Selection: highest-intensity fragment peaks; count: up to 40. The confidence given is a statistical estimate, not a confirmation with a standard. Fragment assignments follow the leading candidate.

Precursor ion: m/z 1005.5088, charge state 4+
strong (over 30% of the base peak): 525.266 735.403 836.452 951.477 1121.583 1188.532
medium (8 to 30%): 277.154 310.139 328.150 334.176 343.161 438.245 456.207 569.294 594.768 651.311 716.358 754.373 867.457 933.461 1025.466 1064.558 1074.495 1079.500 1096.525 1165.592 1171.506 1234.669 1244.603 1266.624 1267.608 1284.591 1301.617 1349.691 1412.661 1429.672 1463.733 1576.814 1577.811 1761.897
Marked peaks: 277.154 [b2], 310.139 [internal PET-H2O], 328.150 [internal PET], 334.176 [b3], 343.161 [internal LND], 456.207 [internal PETQ], 525.266 [y4], 569.294 [internal PETQL], 735.403 [y6], 836.452 [y7], 933.461 [y8-H2O], 951.477 [y8], 1064.558 [y9], 1074.495 [b9], 1121.583 [y10], 1165.592 [y21^2+], 1171.506 [b10-NH3], 1188.532 [b10], 1234.669 [y11], 1284.591 [b11-NH3], 1301.617 [b11], 1349.691 [y12], 1412.661 [b12-NH3], 1429.672 [b12], 1463.733 [y13], 1576.814 [y14], 1577.811 [y14 M+1], 1761.897 [y16]
Possible peptides:
- YIGYTTNFNNIQIFPETQLGQLNDIGLDTPISYQK: 99%
Modifications: none
Chemical formula: C183H276N44O58
Calculated mass: 4018.0000 Da
Intensity explained: 82%
Bonds covered: 18 of 34
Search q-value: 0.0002
Protein's organism: Drosophila melanogaster
Precursor neutral mass: 4018.006 Da
Stretches of unproven order: Y1-I2, Y4-N9, I13-F14, P15-L19, G20-Q21, P30-I31, S32-K35

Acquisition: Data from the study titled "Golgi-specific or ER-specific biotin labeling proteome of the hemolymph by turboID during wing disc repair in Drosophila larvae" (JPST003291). Sample from Drosophila melanogaster. Sample conditions: material: larval hemolymph; genotype: fat body Mgat2-V5-TurboID (Golgi-targeted); treatment: wing disc ablation. The peptides result from digestion with trypsin. Instrument: Q Exactive, HCD.